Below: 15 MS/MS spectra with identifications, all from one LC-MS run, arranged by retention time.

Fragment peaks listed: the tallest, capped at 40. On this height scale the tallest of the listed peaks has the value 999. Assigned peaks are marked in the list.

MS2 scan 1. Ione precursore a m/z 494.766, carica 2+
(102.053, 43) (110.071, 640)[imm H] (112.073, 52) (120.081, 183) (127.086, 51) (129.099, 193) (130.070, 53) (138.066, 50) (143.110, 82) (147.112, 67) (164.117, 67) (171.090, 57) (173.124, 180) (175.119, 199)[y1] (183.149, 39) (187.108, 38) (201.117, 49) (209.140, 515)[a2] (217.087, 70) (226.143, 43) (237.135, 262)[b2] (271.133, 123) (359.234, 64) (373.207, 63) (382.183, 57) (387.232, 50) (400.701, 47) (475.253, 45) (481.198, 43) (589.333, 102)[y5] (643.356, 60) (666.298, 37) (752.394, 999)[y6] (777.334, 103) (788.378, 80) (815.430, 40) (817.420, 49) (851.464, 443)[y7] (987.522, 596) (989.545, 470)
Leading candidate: HVYTEALR (very strong, 99%)
Order taken from the database: T4-L7

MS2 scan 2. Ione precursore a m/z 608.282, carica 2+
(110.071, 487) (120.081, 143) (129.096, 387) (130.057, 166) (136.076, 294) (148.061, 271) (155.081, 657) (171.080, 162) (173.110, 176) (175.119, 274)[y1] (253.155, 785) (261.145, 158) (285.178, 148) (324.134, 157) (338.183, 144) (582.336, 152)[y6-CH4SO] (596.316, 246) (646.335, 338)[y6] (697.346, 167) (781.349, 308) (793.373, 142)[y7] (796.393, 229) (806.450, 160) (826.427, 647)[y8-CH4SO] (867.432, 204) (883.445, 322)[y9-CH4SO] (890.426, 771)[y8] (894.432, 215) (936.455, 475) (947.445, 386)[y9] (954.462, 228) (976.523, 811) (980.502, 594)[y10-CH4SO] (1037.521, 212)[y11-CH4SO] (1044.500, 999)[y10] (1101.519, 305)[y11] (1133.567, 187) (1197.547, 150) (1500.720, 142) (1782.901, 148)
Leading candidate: GGGPGPM[Oxidation]GLM[Oxidation]GPR (very strong, 99%)
Order taken from the database: G8-P12

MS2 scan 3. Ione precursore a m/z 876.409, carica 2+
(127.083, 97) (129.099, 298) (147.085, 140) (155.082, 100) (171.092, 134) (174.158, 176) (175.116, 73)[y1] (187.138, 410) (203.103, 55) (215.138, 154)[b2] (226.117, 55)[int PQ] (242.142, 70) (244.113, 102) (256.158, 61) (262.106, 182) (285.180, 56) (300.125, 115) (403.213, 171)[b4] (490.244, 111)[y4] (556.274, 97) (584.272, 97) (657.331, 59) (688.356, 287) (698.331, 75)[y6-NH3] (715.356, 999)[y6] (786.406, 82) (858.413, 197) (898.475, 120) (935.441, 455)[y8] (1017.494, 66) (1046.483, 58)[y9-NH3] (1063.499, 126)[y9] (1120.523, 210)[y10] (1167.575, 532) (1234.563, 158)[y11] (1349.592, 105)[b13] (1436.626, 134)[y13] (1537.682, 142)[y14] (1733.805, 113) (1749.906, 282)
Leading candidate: TITSDNGQGYPQSPMR (strong, 90%)
Order taken from the database: T1-I2, G9-Y10, P11-Q12, P14-M15

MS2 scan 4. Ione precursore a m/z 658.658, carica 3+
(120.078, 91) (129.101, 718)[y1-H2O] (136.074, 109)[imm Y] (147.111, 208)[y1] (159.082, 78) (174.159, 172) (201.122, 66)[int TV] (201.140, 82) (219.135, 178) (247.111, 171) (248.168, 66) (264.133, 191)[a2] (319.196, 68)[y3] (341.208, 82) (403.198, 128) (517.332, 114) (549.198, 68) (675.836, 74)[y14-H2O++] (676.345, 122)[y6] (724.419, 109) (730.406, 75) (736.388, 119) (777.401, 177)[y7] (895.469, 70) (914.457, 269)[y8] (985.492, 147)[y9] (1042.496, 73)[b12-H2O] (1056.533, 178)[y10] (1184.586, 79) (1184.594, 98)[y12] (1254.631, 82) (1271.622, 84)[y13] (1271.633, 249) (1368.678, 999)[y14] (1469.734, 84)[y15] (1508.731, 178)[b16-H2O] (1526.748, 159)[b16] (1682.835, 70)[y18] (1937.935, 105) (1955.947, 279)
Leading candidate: QYGVGTPSGAAAHTVEEATK (very strong, 99%)
Order taken from the database: Q1-Y2, G3-G5, G9-A10, V15-E16, A18-T19

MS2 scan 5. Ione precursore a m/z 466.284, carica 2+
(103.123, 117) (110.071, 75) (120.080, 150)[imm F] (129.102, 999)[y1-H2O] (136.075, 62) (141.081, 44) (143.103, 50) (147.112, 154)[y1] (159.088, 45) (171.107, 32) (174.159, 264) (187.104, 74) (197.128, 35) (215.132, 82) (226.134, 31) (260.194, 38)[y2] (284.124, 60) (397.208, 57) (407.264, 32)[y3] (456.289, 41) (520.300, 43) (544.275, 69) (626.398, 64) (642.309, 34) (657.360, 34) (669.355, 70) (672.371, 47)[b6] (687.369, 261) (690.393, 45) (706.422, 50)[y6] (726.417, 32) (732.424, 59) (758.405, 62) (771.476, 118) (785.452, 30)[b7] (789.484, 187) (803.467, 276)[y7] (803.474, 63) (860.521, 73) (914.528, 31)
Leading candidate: KPADLFLK (very strong, 98%)
Order taken from the database: A3-L5

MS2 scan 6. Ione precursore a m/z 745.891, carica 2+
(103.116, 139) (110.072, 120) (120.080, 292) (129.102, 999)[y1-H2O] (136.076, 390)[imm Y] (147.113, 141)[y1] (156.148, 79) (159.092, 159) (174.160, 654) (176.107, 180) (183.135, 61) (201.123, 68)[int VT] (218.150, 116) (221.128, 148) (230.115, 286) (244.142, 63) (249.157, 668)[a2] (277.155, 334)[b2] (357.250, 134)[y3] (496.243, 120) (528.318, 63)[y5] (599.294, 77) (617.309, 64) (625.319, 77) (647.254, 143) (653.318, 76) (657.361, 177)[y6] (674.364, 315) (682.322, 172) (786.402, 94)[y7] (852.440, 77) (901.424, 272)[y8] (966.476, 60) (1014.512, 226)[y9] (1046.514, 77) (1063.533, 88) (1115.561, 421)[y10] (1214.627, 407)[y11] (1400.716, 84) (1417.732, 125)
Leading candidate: YIVTLDEEGNPIK (very strong, 99%)
Order taken from the database: Y1-I2, G9-N10, P11-I12

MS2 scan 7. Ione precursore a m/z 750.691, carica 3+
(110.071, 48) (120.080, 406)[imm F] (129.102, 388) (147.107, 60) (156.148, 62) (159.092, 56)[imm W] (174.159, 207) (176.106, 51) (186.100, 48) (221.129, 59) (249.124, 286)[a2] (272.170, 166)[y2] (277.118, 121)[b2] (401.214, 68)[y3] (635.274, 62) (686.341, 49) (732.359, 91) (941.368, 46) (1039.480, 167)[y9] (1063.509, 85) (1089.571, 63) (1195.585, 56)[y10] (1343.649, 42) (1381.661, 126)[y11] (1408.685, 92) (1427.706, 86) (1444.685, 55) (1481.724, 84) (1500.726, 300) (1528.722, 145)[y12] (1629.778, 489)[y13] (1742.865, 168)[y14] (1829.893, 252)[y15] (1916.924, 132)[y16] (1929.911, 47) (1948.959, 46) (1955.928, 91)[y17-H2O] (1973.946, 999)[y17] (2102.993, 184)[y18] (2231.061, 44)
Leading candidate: FEGSSITFWRPPTNNDEPR (very strong, 99%)
Order taken from the database: P11-D16, P18-R19

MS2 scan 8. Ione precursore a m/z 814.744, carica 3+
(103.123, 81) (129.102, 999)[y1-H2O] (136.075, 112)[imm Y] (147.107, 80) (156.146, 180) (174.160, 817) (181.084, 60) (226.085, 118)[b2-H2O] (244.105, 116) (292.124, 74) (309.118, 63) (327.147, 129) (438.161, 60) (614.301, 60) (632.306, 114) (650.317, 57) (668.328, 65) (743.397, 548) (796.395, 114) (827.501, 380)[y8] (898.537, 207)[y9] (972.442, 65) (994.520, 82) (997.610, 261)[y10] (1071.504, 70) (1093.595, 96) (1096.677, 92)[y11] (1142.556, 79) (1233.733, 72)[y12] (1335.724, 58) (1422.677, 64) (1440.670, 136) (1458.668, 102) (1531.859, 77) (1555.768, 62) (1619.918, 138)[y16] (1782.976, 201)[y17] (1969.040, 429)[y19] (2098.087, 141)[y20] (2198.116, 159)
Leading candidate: ENTEGEYSGIEHVVAPGVVQSIK (strong, 90%)
Order taken from the database: E1-T3, G5-E6, S8-E11, P16-K23

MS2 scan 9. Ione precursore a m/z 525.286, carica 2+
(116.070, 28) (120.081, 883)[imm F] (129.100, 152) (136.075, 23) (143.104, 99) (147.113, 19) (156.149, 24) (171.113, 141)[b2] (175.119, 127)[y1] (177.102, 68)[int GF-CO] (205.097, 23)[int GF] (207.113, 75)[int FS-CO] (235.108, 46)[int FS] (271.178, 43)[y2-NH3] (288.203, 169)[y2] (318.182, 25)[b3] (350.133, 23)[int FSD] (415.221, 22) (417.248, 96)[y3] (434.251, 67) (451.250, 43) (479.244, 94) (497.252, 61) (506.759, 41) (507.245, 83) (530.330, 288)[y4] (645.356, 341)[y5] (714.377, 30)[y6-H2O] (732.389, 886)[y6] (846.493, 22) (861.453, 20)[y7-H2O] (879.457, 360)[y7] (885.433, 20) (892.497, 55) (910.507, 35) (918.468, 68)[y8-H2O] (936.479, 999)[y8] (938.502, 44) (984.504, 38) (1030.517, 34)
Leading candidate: LGFSDIELR (very strong, 99%)
Order taken from the database: none

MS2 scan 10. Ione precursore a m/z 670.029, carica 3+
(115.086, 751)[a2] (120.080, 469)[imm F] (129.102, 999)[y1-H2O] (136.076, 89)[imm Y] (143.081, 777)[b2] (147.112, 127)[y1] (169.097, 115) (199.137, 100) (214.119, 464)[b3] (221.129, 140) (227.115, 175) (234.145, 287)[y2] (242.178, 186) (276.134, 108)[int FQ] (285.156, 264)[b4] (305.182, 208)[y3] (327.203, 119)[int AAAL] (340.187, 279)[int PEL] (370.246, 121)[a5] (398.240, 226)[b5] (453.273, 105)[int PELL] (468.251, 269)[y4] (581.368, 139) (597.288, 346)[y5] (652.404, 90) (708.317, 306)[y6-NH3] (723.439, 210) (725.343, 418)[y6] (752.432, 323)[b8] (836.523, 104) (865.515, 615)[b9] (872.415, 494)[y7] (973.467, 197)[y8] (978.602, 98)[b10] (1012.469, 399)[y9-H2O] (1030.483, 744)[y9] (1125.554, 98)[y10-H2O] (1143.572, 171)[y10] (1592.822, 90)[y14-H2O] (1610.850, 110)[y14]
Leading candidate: AAAALKPELLGTFQEYASK (very strong, 99%)
Order taken from the database: K6-E8

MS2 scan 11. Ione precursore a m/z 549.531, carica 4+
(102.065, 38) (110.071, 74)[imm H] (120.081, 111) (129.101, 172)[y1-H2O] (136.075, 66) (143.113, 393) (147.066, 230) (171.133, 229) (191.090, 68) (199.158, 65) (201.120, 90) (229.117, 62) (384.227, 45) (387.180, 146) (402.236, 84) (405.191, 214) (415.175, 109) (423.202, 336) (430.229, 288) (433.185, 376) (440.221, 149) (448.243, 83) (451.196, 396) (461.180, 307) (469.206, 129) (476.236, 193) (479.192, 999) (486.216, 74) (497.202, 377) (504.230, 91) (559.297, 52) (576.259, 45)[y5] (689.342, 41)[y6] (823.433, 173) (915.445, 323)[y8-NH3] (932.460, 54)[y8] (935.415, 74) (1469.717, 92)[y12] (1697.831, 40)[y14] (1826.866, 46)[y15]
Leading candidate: GIVVEVEHDWVDKLNDAEK (strong, 90%)
Order taken from the database: G1-V4, V6-E7, H8-V11, D12-K13, N15-K19

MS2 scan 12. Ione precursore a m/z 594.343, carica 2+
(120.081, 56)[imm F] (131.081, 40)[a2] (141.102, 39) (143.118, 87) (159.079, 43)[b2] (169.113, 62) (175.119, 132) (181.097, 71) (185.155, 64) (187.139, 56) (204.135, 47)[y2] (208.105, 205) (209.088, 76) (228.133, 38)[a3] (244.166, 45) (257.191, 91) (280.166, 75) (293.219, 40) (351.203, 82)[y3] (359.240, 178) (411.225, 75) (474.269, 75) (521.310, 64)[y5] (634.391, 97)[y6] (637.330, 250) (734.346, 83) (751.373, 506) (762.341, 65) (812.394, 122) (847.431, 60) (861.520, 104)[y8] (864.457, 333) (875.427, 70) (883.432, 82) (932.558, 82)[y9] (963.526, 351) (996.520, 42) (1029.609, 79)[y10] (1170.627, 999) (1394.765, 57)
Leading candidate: TGPANLLAVFGK (strong, 90%)
Order taken from the database: T1-G2, N5-L6, A8-V9, G11-K12

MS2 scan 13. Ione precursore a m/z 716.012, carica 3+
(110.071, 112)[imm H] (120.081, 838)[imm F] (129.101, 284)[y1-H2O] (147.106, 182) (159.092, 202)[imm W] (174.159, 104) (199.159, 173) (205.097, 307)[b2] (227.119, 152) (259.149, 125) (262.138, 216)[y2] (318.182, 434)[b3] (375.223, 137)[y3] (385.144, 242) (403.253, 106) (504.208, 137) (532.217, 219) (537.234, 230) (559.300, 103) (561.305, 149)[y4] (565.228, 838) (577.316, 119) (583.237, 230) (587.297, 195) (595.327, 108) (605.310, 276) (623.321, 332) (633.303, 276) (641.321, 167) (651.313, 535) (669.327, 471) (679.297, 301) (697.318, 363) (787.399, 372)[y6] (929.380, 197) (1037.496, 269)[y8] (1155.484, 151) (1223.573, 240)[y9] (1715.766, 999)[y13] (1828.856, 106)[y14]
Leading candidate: FGLIPEEHWSYPEWIDK (very strong, 99%)
Order taken from the database: F1-G2, P5-H8, S10-Y11, P12-E13, D16-K17

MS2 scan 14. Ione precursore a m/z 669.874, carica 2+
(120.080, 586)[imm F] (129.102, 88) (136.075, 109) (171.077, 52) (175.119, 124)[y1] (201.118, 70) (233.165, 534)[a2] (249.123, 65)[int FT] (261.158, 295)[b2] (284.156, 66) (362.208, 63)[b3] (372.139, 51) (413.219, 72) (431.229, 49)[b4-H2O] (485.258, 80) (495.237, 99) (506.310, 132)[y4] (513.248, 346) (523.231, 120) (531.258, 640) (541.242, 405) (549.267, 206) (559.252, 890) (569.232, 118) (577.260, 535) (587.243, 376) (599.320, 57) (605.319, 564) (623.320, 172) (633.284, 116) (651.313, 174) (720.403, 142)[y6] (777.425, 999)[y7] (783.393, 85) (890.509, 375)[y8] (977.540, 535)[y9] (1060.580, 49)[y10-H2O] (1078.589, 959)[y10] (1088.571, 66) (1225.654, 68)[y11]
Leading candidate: LFTSLGDVAFLR (very strong, 99%)
Order taken from the database: D7-V8, A9-L11

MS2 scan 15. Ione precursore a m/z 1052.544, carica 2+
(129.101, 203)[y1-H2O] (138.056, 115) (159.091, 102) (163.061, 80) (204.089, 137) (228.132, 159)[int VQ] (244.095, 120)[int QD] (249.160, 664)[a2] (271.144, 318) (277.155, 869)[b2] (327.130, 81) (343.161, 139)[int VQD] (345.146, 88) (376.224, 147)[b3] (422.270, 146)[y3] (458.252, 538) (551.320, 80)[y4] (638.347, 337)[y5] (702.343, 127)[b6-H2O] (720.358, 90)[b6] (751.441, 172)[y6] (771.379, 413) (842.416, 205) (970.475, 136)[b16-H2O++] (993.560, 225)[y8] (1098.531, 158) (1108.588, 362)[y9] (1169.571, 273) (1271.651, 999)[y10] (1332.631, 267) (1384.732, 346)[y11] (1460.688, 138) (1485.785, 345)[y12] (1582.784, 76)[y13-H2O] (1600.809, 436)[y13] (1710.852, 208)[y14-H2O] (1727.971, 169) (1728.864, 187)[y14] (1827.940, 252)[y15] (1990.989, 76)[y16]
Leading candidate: IYVQDTIYDELLSEFKK (very strong, 99%)
Order taken from the database: E10-L11, F15-K17

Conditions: The sample was digested using trypsin.